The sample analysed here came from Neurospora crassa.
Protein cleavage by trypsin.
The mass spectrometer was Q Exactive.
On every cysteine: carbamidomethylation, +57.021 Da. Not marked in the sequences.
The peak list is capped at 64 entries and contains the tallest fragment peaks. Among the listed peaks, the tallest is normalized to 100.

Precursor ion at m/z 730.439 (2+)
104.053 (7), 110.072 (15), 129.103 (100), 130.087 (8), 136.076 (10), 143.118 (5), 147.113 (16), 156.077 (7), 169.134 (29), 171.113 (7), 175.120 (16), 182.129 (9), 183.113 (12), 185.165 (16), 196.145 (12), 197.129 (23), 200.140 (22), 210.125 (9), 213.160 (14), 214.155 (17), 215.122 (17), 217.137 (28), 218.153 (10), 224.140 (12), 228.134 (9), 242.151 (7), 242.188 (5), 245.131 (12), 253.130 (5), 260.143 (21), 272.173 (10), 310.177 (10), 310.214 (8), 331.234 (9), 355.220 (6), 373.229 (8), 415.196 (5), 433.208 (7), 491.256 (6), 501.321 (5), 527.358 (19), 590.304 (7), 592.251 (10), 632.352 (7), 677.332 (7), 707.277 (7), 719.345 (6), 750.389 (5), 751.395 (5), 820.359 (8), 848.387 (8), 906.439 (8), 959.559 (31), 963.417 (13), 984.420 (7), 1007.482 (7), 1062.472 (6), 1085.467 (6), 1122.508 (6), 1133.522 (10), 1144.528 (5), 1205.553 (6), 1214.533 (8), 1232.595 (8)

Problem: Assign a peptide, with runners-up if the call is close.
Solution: KIMKPFSTPVLAK
Estimated confidence: 0.99
Not ruled out: none

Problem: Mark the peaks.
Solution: 147.113 y1, 218.153 y2, 331.234 y3, 527.358 y5, 959.559 y9, 242.188 b2, 373.229 b3, 501.321 b4, 129.103 y1-H2O, 130.087 y1-NH3, 200.140 y2-H2O, 355.220 b3-H2O, 104.053 imm(M)